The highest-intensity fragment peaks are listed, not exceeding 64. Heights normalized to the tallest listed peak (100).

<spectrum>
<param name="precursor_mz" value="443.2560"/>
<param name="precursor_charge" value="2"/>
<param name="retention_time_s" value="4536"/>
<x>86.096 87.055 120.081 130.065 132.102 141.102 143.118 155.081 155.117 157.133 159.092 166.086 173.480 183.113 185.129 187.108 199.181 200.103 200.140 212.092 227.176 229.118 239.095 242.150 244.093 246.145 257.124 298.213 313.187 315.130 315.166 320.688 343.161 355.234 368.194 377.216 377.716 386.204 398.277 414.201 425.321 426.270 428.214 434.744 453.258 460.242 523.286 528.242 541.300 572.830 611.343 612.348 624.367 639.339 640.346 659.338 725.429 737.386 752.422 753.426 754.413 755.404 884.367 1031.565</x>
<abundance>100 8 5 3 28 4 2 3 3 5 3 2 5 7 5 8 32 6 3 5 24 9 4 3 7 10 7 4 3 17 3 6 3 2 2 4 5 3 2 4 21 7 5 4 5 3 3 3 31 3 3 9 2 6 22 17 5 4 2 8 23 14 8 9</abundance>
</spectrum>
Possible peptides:
* LLAGADVNL (confidence 0.99)
Mods: none
Chemical formula: C39H68N10O13
Calculated mass: 884.4967 Da
Mass error: +0.8 ppm
Share of listed intensity explained: 63%
Backbone bonds with an ion: 7 of 8
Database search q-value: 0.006
Order not fixed by the main ion series: none
Fragment annotation: 86.096 is imm(L/I); 199.181 is a_2; 541.300 is b_6; 132.102 is y_1; 227.176 is b_2; 754.413 is b_8; 659.338 is y_7; 315.130 is internal AGAD; 246.145 is y_2; 229.118 is y_2-NH3; 87.055 is imm(N); 426.270 is b_5; 244.093 is internal GAD; 200.103 is internal AGA; 185.129 is internal LA; 157.133 is internal LA-CO; 737.386 is b_8-NH3; 298.213 is b_3; 434.744 is parent-NH3 2+; 523.286 is b_6-H2O; 313.187 is internal LAGA; 460.242 is y_4; 343.161 is internal GADV; 242.150 is internal LAG; 398.277 is a_5; 355.234 is b_4

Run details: Organism(s): Homo sapiens. The sample: run type: fraction series; strain: SK-N-MC expressing HLA-A*02:01; material: cells; health: Ewing sarcoma; treatment: untreated; extract: HLA class I peptides (bb7.2 immunoprecipitation); fraction: 1. Protease treatment was omitted before the peptides were measured. MS used: Orbitrap Fusion.